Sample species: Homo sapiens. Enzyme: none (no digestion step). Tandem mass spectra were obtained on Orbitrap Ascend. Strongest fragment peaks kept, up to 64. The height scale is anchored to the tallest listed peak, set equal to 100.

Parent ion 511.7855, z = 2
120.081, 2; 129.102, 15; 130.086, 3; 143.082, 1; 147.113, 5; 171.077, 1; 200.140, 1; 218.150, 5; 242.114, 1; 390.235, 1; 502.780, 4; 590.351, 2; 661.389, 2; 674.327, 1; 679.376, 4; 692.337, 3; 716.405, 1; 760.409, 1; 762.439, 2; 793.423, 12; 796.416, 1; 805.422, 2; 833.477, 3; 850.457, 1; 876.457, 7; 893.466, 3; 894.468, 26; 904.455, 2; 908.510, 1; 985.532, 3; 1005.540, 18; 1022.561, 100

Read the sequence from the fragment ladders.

The precursor sits at m/z 511.7855 with charge 2+, so the neutral mass is 1021.556 Da.

y series, read from the C-terminus, starting from water plus a proton (19.018):
y1 147.113: +128.095 = K
y2 218.150: +71.037 = A
y? 679.376: +461.226 = an unassigned stretch
y? 793.423: +114.047 = N
y? 894.468: +101.045 = T
Remainder from the last y ion to MH+: 128.10 = K

b ladder, read from the N-terminal end, beginning with a proton (1.007):
b? 692.337: +691.330 = an unassigned stretch
b? 805.422: +113.085 = L/I
b? 876.457: +71.035 = A
Going from the last b ion to the whole peptide (MH+ minus water): 128.10 = K

The complement of y 679.376 lies 348.14 from b 692.337: an unassigned stretch

So far the sequence reads KTN[gap 348.14]LAK, with masses in place of the unread parts. Any L could be I.

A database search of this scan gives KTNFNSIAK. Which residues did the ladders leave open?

FNS accounts for the 348.14 gap (calc. 348.143).
The whole peptide comes to 1021.556 Da, against 1021.556 measured.

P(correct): 99%
Annotated peaks: imm. F = 120.081, y1-18 = 129.102, y1-17 = 130.086, y1 = 147.113, y2-18 = 200.140, y2 = 218.150, p-18^2+ = 502.780, b6-18 = 674.327, y6 = 679.376, b6 = 692.337, y7 = 793.423, b7 = 805.422, b8 = 876.457, y8 = 894.468, p = 1022.561